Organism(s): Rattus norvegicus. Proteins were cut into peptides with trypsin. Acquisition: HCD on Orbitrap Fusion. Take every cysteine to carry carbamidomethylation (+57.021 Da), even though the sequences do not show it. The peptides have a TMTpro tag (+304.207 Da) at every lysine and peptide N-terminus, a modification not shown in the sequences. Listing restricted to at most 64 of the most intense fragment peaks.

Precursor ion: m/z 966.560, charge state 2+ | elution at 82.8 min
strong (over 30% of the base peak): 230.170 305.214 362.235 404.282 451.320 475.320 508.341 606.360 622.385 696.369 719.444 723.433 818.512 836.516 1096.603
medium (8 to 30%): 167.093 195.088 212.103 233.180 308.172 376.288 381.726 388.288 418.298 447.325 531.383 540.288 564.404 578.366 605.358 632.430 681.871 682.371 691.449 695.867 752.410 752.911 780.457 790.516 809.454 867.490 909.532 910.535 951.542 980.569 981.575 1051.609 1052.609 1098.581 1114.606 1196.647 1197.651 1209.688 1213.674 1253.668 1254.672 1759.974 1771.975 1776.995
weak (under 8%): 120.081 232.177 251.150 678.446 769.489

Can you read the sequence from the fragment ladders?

The uncharged mass of the precursor at m/z 966.560 (2+) is 1931.105 Da.

y series (read from the C-terminus; start 19.018, water plus a proton):
y1 451.320: +432.302 = K(+304.21)
y2 508.341: +57.021 = G
y3 622.385: +114.044 = N
y4 723.433: +101.048 = T
y5 836.516: +113.083 = L/I
y6 951.542: +115.026 = D
y7 1114.606: +163.064 = Y
y8 1213.674: +99.068 = V
What is left from the last y ion to MH+: 718.44 = residues left unassigned

b series read N-terminus first; origin at a proton (1.007):
b1 362.235: +361.228 = G with the terminal +304.21
b2 475.320: +113.085 = L/I
b3 606.360: +131.040 = M
b4 719.444: +113.084 = L/I
b5 818.512: +99.068 = V
b6 981.575: +163.063 = Y
b7 1096.603: +115.028 = D
b8 1209.688: +113.085 = L/I

With a calculated mass of 1931.105 Da, GIMLVYDITNGK is the matched peptide. The mass differences alone cannot distinguish L from I.

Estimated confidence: 99%
Identified fragments: tag ion (305.214), b1 (362.235), a2 (447.325), y1 (451.320), b2 (475.320), y2 (508.341), a3 (578.366), y3-NH3 (605.358), b3 (606.360), y3 (622.385), a4 (691.449), b4 (719.444), y4 (723.433), a5 (790.516), b5 (818.512), y5 (836.516), y6 (951.542), b6 (981.575), b7 (1096.603), y7 (1114.606), y8-NH3 (1196.647), b8 (1209.688), y8 (1213.674)